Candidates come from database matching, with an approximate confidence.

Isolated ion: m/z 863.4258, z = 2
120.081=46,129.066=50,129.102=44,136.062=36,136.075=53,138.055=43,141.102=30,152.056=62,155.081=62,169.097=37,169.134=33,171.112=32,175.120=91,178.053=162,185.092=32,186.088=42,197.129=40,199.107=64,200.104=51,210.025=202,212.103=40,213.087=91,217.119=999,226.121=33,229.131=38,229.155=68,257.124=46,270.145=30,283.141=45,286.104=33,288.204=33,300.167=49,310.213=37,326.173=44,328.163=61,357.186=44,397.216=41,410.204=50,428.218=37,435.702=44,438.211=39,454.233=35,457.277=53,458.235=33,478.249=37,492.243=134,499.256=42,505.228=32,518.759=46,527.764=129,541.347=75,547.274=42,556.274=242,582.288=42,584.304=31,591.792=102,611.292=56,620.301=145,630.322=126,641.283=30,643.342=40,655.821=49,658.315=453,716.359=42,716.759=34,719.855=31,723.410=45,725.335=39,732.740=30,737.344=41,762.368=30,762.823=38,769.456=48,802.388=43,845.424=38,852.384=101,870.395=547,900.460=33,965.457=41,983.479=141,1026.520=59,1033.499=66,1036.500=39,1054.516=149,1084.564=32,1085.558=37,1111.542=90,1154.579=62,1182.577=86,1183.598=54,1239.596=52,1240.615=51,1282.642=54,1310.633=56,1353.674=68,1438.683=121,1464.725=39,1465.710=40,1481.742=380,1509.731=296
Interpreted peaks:
| m/z | ion |
|---|---|
| 217.119 | y2 |
| 870.395 | b8 |
| 658.315 | b6 |
| 1481.742 | a17 |
| 1509.731 | b17 |
| 556.274 | b11^2 |
| 1054.516 | b10 |
| 620.301 | b13^2 |
| 983.479 | b9 |
| 492.243 | b9^2 |
| 527.764 | b10^2 |
| 630.322 | a6 |
| 1438.683 | b16 |
| 591.792 | b12^2 |
| 852.384 | b8-H2O |
| 213.087 | internal PD |
| 1111.542 | b11 |
| 1182.577 | b12 |
| 199.107 | y2-H2O |
| 1154.579 | a12 |
| 1026.520 | a10 |
| 1310.633 | b14 |
| 611.292 | b13-H2O^2 |
| 1282.642 | a14 |
| 1239.596 | b13 |
| 200.104 | internal AGA |
| 129.066 | internal AG |
| 655.821 | b14^2 |
| 257.124 | internal AGAG |
| 518.759 | b10-H2O^2 |
| 357.186 | b3 |
| 326.173 | internal PDL |
| 186.088 | internal GAG |
| 1036.500 | b10-H2O |
| 169.097 | internal AP |
| 454.233 | internal PDLAG |
| 458.235 | b4 |
| 226.121 | internal GAP |
| 185.092 | internal PD-CO |
| 719.855 | b16^2 |
| 641.283 | b6-NH3 |
| 141.102 | internal AP-CO |
| 270.145 | y3-H2O |
Proposed peptides:
  RAETAEPDLAGAGAAGAPT (very high)
Modifications: none
Calculated monoisotopic mass: 1724.8329 Da
Precursor mass error: +2.4 ppm
Matched intensity: 66%
Backbone bonds with an ion: 12 of 18
Protein match: ATP-dependent Clp protease ATP-binding subunit ClpC1 (clpC1, A0R574)
Residues: 826-844
Taxon: Mycolicibacterium smegmatis
Observed mass: 1724.837 Da
Specificity: one end was not made by the enzyme
Residues the ladder does not order: R1-E3, A5-E6, P7-D8, A15-G16, P18-T19

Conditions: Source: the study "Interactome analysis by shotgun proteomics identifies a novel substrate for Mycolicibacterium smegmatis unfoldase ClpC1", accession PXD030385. This one is from Mycolicibacterium smegmatis MC2 155. Recorded for this sample: strain: MC2155; treatment: anti-FLAG co-immunoprecipitation. The protein sample was treated with trypsin for digestion. Spectra from Q Exactive.